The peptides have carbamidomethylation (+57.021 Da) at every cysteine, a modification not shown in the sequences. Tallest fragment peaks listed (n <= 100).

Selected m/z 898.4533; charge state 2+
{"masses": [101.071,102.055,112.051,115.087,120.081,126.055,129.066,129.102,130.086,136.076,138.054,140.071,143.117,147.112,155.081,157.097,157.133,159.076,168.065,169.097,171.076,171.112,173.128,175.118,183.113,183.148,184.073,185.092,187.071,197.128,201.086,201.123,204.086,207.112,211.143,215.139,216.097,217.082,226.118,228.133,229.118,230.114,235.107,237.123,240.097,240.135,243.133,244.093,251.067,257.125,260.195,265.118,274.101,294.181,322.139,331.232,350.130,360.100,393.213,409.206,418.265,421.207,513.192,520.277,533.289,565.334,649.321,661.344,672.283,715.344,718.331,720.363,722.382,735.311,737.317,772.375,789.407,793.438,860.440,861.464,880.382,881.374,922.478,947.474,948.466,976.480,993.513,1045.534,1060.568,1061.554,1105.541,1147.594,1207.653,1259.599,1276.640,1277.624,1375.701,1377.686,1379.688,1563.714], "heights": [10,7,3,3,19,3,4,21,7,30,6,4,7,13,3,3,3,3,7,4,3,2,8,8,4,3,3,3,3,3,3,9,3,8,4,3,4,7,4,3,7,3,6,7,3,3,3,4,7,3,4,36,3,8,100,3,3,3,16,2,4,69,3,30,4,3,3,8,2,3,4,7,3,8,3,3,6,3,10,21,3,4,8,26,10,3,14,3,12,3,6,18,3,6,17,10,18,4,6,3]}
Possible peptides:
1. LSSEGDTLAEEVSFLAK	90%
Calculated mass: 1794.8887 Da; Share of listed intensity explained: 16%; Bond coverage: 9 of 16
Peaks accounted for: 102.055 [Imm-E], 120.081 [Imm-F], 129.102 [y1-H2O+], 130.086 [y1-NH3+], 147.112 [y1+], 173.128 [a2+], 183.113 [b2-H2O+], 201.123 [b2+], 331.232 [y3+], 565.334 [y5+], 672.283 [b7-H2O+], 793.438 [y7+], 922.478 [y8+], 976.480 [y9-NH3+], 993.513 [y9+], 1207.653 [y11+], 1379.688 [y13+]

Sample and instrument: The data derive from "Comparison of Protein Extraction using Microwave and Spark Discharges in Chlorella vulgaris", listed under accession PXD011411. The origin of the sample is Chlorella vulgaris. Sample conditions: material: whole cells; treatment: spark discharge; extract: pellet; time: directly processed. Digestion protease: trypsin. Run on Q Exactive, fragmented with HCD.